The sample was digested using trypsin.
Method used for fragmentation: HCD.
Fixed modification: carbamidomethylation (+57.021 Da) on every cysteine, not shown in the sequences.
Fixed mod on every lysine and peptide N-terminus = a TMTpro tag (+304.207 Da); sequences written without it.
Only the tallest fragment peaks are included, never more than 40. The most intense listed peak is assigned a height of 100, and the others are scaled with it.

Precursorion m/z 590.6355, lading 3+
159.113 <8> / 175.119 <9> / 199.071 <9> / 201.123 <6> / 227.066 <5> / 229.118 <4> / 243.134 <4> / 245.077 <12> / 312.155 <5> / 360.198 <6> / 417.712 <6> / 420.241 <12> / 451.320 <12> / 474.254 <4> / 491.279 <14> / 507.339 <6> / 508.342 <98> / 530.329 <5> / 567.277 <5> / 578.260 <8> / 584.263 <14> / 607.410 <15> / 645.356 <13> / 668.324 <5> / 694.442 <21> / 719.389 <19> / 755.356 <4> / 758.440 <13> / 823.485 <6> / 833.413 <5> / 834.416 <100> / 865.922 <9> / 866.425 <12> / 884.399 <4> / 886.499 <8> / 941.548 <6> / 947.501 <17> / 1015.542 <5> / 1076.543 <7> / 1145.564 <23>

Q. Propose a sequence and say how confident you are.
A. DM(ox)TSEQLDEILR
Match probability: 99%

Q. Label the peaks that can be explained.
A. 175.119 = y1, 420.241 = b1, 530.329 = y4, 567.277 = b2, 645.356 = y5, 668.324 = b3, 755.356 = b4, 758.440 = y6, 884.399 = b5, 886.499 = y7, 1015.542 = y8
Likely also present: DAVEDLESVGK [z=3] - 451.320 = y1, 491.279 = b2, 508.342 = y2, 607.410 = y3, 694.442 = y4, 719.389 = b4, 823.485 = y5, 834.416 = b5, 947.501 = b6, 1076.543 = b7